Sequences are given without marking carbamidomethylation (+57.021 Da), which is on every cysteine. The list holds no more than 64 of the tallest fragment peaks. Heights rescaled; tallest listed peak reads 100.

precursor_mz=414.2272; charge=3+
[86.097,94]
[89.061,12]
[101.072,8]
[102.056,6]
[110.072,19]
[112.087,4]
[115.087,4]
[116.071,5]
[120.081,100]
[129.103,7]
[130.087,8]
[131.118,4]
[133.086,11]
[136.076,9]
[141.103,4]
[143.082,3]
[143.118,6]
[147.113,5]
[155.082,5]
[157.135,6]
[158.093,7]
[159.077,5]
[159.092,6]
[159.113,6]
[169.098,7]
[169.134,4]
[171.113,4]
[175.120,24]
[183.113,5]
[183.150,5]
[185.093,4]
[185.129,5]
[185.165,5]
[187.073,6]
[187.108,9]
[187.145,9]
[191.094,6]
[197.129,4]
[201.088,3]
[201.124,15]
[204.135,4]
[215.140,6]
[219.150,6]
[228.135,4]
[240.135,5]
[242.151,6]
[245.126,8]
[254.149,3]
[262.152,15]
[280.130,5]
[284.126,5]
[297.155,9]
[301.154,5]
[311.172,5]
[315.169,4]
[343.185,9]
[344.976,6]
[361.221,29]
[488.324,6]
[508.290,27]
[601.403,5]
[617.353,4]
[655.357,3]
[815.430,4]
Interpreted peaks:
175.120 y1 +R
262.152 y2 +S
361.221 y3 +V
508.290 y4 +F
655.357 y5 +F
242.151 b2 +IQ
158.093 y1-NH3
245.126 y2-NH3
311.172 b3-H2O
143.118 internal VA-CO
159.077 internal AS
159.113 internal SV-CO
169.098 internal SV-H2O
171.113 internal VA
187.108 internal SV
297.155 internal QSV-H2O
315.169 internal QSV
86.097 immonium L/I
101.072 immonium Q
112.087 immonium R-NH3
120.081 immonium F
Putative peptide: IQSVASFFVSR - 0.99
PTMs: none; Formula: C57H89N15O16; Calculated monoisotopic mass: 1239.6612 Da; Share of listed intensity explained: 59%; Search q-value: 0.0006; Protein: Transaldolase (tal2, A0ABY3ZE15); Organism: Streptomyces rimosus; Measured neutral mass: 1239.660 Da; Residues whose order the peaks leave open: I1-Q2, S3-S6

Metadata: The sample was taken from Streptomyces rimosus subsp. rimosus. Conditions of this sample: material: cells. The proteins had been digested by trypsin. Measured on Q Exactive HF. Peaks come from MaxQuant's processed lists, in which most multiply charged fragments are given as 1+.